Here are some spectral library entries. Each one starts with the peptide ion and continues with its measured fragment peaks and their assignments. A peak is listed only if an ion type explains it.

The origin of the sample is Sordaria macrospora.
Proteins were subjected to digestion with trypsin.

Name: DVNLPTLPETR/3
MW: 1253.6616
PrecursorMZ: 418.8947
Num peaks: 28
87.056 20 imm N
88.040 11 a1
171.113 23 PT-CO internal
175.119 60 y1
181.097 61 PT-H2O internal
187.108 298 a2
199.108 58 PT internal
200.140 126 NL-CO internal
215.102 96 b2
227.101 27 PE internal
228.133 36 NL internal
259.141 17 y2-NH3
276.166 268 y2
294.181 29 LPT-H2O internal
312.193 16 LPT internal
329.146 337 b3
387.197 23 y3-H2O
405.209 136 y3
407.226 17 y7++
414.236 53 a4
442.230 139 b4
485.236 40 y4-NH3
502.262 999 y4
615.348 54 y5
640.329 23 b6
716.391 38 y6
795.432 36 y7-H2O
813.448 100 y7
Confidence: 99%